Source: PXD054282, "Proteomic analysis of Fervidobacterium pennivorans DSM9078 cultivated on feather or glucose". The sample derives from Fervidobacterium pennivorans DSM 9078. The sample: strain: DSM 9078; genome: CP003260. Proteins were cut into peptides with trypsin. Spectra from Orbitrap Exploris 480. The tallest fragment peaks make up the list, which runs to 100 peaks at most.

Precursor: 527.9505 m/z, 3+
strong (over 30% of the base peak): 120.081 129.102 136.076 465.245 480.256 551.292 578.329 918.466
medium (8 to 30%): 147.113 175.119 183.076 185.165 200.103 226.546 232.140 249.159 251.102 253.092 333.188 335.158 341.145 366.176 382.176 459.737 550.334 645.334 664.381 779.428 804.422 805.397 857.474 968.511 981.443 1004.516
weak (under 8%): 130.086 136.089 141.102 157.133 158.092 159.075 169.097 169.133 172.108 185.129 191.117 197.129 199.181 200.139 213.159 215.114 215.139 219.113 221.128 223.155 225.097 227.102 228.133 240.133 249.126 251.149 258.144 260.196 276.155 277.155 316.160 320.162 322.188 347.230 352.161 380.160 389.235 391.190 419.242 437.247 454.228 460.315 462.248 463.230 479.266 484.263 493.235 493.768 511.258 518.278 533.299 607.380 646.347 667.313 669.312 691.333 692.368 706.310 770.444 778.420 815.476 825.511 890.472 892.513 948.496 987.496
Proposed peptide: LVDHIPENLAFTGR
Confidence in the match: 0.99
Monoisotopic mass: 1580.8311 Da
Matched intensity: 57%
Protein match: SMODS-associated and fused to various effectors domain-containing protein (Ferpe_1557, H9UDN1)
Protein's organism: Fervidobacterium pennivorans
Precursor neutral mass: 1580.830 Da
Annotated peaks: 480.256 y4, 551.292 y5, 578.329 b5, 120.081 imm F, 918.466 b8, 465.245 b4, 333.188 y3, 550.334 a5, 175.119 y1, 185.165 a2, 804.422 b7, 366.176 internal DHI, 253.092 internal DH, 459.737 b8²⁺, 664.381 y6, 341.145 internal PEN, 1004.516 y9, 232.140 y2, 352.161 internal VDH, 191.117 internal AF-CO, 316.160 y3-NH3, 778.420 y7, 437.247 a4, 158.092 y1-NH3, 185.129 internal LA, 987.496 y9-NH3, 200.139 internal NL-CO, 219.113 internal AF, 227.102 internal PE, 215.114 y2-NH3, 463.230 y4-NH3, 213.159 b2, 890.472 a8, 462.248 y4-H2O, 157.133 internal LA-CO, 251.149 internal HI, 228.133 internal NL, 454.228 internal IPEN, 223.155 internal HI-CO, 320.162 internal AFT, 159.075 internal TG, 225.097 internal DH-CO
Apparently also in the isolation window: AQSYFLSIK, charge 2, m/z 528.79; its peaks: 147.113 y1, 200.103 b2, 260.196 y2, 347.230 y3, 460.315 y4, 607.380 y5, 770.444 y6, 857.474 y7